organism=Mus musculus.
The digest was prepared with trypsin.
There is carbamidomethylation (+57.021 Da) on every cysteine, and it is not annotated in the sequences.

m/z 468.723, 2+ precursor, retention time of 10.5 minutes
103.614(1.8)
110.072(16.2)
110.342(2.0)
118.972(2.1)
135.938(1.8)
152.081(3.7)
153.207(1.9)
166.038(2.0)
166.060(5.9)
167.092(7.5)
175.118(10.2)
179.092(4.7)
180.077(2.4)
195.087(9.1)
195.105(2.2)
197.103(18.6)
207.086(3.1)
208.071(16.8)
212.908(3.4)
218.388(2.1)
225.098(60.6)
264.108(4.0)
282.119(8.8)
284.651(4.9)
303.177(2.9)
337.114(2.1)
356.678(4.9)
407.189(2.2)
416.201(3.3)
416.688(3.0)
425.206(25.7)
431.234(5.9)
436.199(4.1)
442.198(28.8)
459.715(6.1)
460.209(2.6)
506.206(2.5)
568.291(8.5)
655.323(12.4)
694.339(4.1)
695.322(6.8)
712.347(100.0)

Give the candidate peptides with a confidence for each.
SHGSHQQR - confident, 99%

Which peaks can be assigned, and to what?
110.072: immonium H, 167.092: internal-HG-CO, 175.118: y1, 195.087: internal-HG, 197.103: a2, 207.086: b2-H2O, 225.098: b2, 264.108: b3-H2O, 282.119: b3, 284.651: y4^2, 303.177: y2, 356.678: y6^2, 416.201: y7-H2O^2, 416.688: y7-NH3^2, 425.206: y7^2, 431.234: y3, 459.715: p-H2O^2, 460.209: p-NH3^2, 506.206: b5, 568.291: y4, 655.323: y5, 694.339: y6-H2O, 695.322: y6-NH3, 712.347: y6

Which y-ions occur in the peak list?
y1, y2, y3, y4, y5, y6 and y7.

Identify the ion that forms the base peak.
At m/z 712.347: y6, corresponding to the last 6 residues (GSHQQR), charge 1+.

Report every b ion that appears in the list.
b2, b3 and b5.